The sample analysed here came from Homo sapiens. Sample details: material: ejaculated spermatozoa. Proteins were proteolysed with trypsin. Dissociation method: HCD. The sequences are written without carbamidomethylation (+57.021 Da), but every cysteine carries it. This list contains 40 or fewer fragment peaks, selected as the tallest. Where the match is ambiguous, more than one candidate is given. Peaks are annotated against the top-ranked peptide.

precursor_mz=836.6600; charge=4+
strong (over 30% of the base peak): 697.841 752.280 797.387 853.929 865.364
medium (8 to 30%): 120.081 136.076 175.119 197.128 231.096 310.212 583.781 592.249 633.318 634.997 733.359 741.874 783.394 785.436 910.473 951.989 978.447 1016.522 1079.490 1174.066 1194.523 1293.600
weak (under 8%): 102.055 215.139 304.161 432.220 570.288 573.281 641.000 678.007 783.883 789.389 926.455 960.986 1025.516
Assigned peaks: {"y(1)": 175.119, "y(2)": 304.161, "y(3)": 432.220, "y(4)": 592.249, "y(5)": 752.280, "y(6)": 865.364, "y(7)": 978.447, "y(8)": 1079.490, "y(9)": 1194.523, "y(10)": 1293.600, "b(5)": 573.281, "b(7)": 785.436, "b(10)^2": 583.781, "b(11)^2": 633.318, "b(12)^2": 697.841, "b(13)^2": 733.359, "b(14)^2": 797.387, "b(15)^2": 853.929, "b(16)^2": 910.473, "b(17)^2": 960.986, "b(17)^3": 641.000, "b(18)^2": 1025.516, "b(17)-H2O^2": 951.989, "internal-LT-H2O": 197.128, "internal-LT": 215.139, "internal-TE": 231.096, "imm. E": 102.055}
Assignment: RMGIDLVHDEVEAQLLTEVDTILCCQER picked at isotope +1 [90%]
Modifications: only the fixed ones | Formula: C139H232N40O49S3 | Intensity explained: 82% | Observed mass: 3342.611 Da (M+1 peak) | Order not fixed by the main ion series: R1-D5, L6-V7, H8-E10